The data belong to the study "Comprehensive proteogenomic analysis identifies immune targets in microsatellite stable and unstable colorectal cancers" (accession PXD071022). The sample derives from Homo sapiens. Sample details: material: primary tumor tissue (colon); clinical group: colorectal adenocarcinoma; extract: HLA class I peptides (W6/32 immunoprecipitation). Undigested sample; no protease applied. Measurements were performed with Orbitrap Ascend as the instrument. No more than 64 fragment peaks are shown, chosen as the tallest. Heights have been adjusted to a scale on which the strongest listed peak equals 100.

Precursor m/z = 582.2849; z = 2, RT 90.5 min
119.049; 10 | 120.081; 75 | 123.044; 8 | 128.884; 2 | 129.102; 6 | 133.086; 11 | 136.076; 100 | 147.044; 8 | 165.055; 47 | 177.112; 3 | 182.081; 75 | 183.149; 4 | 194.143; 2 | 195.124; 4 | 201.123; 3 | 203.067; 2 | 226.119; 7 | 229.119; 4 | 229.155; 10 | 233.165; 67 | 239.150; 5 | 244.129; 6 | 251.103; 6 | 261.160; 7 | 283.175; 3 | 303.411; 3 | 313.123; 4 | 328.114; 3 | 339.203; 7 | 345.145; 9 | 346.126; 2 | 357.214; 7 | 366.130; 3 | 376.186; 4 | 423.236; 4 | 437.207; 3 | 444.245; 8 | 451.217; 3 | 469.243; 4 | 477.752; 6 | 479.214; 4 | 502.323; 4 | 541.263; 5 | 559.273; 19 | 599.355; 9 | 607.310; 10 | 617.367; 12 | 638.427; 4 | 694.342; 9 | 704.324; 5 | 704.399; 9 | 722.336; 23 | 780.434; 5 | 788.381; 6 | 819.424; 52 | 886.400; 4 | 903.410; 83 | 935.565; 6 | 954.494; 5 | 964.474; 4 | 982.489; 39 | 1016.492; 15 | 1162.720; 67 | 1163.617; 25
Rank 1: FLDKLSDYY - 99%
PTMs: none
Error: +0.5 ppm
Bonds covered: 7 of 8
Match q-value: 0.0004
Protein: Oxysterol-binding protein-related protein 8 (OSBPL8, Q9BZF1)
Order not shown by the fragments: K4-L5
Annotated peaks:
119.049; 10 ? | 120.081; 75 Imm-F | 123.044; 8 ? | 128.884; 2 ? | 129.102; 6 ? | 133.086; 11 ? | 136.076; 100 Imm-Y | 147.044; 8 ? | 165.055; 47 ? | 177.112; 3 ? | 182.081; 75 y1 | 183.149; 4 ? | 194.143; 2 ? | 195.124; 4 ? | 201.123; 3 internal LS | 203.067; 2 internal SD | 226.119; 7 ? | 229.119; 4 internal LD | 229.155; 10 ? | 233.165; 67 a2 | 239.150; 5 ? | 244.129; 6 b4-NH3^2 | 251.103; 6 ? | 261.160; 7 b2 | 283.175; 3 ? | 303.411; 3 ? | 313.123; 4 ? | 328.114; 3 ? | 339.203; 7 ? | 345.145; 9 y2 | 346.126; 2 ? | 357.214; 7 internal LDK | 366.130; 3 internal SDY | 376.186; 4 b3 | 423.236; 4 ? | 437.207; 3 ? | 444.245; 8 internal DKLS | 451.217; 3 ? | 469.243; 4 ? | 477.752; 6 ? | 479.214; 4 internal LSDY | 502.323; 4 ? | 541.263; 5 ? | 559.273; 19 ? | 599.355; 9 b5-H2O | 607.310; 10 ? | 617.367; 12 b5 | 638.427; 4 ? | 694.342; 9 ? | 704.324; 5 ? | 704.399; 9 b6 | 722.336; 23 ? | 780.434; 5 ? | 788.381; 6 y6 | 819.424; 52 b7 | 886.400; 4 ? | 903.410; 83 y7 | 935.565; 6 ? | 954.494; 5 a8 | 964.474; 4 b8-H2O | 982.489; 39 b8 | 1016.492; 15 y8 | 1162.720; 67 ? | 1163.617; 25 ?